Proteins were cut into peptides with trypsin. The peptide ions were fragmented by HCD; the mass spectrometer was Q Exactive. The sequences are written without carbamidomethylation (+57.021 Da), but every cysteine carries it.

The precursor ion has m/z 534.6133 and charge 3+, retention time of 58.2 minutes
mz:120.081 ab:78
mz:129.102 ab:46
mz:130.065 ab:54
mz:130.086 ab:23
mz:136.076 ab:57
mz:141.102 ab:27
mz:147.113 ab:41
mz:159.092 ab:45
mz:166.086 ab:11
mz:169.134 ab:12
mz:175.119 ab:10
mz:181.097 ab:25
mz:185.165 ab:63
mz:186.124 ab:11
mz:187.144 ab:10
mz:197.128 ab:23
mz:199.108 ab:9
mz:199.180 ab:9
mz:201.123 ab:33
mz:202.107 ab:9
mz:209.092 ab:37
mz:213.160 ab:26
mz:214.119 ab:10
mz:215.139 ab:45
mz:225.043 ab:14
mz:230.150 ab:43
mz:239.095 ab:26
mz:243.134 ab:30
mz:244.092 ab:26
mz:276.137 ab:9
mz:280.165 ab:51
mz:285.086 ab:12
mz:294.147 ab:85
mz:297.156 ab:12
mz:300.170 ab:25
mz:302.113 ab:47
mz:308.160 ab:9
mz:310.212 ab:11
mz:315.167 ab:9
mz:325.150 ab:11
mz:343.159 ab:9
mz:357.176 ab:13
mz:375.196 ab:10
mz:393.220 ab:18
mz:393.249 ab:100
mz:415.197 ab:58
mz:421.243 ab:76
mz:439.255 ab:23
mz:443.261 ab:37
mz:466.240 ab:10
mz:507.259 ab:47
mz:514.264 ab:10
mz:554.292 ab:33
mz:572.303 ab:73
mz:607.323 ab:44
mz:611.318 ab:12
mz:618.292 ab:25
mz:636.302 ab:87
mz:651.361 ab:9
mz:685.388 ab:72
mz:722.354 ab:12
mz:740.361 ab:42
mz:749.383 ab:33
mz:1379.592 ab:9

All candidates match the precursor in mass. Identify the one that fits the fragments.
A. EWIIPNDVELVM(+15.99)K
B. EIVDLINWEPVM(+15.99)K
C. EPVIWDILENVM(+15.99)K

C, namely EPVIWDILENVM(+15.99)K. Matched b and y ions: 3 for A, 4 for B and 9 for C.

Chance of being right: 0.99
Fragment ions:
129.102: y1-H2O
130.086: y1-NH3
147.113: y1
159.092: imm(W)
199.108: a2
209.092: b2-H2O
230.150: y2-CH4SO
276.137: y2-H2O
294.147: y2
308.160: b3-H2O
310.212: internal PVI
325.150: internal ENV-H2O
343.159: internal ENV
357.176: internal LEN
375.196: y6++
393.220: y3
415.197: internal IWD
421.243: b4-H2O
439.255: b4
443.261: y4-CH4SO
507.259: y4
514.264: internal VIWD
572.303: y5-CH4SO
607.323: b5-H2O
611.318: internal PVIWD
618.292: y5-H2O
636.302: y5
685.388: y6-CH4SO
722.354: b6-H2O
740.361: b6
749.383: y6